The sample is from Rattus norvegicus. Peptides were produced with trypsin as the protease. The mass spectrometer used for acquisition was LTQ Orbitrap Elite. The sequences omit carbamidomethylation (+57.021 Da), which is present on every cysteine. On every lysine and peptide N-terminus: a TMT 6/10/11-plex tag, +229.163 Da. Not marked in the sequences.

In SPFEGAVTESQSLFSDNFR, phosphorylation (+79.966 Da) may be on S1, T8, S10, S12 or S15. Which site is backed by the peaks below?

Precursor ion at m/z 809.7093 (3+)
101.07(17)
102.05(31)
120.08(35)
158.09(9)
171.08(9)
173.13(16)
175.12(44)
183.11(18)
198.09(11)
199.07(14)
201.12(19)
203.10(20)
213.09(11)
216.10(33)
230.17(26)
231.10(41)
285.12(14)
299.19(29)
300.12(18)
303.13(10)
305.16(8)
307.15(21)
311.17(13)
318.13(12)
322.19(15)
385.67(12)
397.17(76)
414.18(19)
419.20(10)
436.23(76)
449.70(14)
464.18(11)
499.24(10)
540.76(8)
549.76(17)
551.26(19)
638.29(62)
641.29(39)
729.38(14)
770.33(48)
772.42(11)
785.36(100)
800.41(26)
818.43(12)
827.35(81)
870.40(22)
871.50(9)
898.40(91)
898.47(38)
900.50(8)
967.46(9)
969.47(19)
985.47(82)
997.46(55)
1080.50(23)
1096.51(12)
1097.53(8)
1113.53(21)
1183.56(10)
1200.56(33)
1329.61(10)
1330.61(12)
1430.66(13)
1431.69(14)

For b1 at 397.17, b5 at 827.35 and b7 at 997.46, S1 gives a match and placement on T8 gives none. The ion evidence from b1 at 397.17, b5 at 827.35 and b7 at 997.46 matches a modified S1 and not a modification on S10. S1 fits b1 at 397.17, b5 at 827.35 and y8 at 985.47; the alternative, S12, fails to. Site = S1; peptide = S[Phospho]PFEGAVTESQSLFSDNFR.

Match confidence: confident, 99%
Peak assignments: 101.07: Imm-Q; 102.05: Imm-E; 120.08: Imm-F; 158.09: y1-NH3; 173.13: internal VT-CO; 175.12: y1; 183.11: internal VT-H2O; 198.09: internal SQ-H2O; 201.12: internal VT; 203.10: internal TE-CO; 213.09: internal TE-H2O; 216.10: internal SQ; 230.17: whole tag; 231.10: internal TE; 285.12: internal SQS-H2O; 300.12: internal TES-H2O; 303.13: internal SQS; 305.16: y2-NH3; 318.13: internal TES; 322.19: y2; 397.17: b1; 419.20: y3-NH3; 436.23: y3; 464.18: internal FSDN; 551.26: y4; 638.29: y5; 641.29: b3; 729.38: b5-H3PO4; 770.33: b4; 785.36: y6; 800.41: b6-H3PO4; 827.35: b5; 967.46: y17²⁺; 969.47: a7; 985.47: y8; 997.46: b7; 1080.50: b8-H2O; 1096.51: y9-NH3; 1113.53: y9; 1200.56: y10; 1329.61: y11; 1330.61: y11 M+1; 1430.66: y12; 1431.69: b12-H3PO4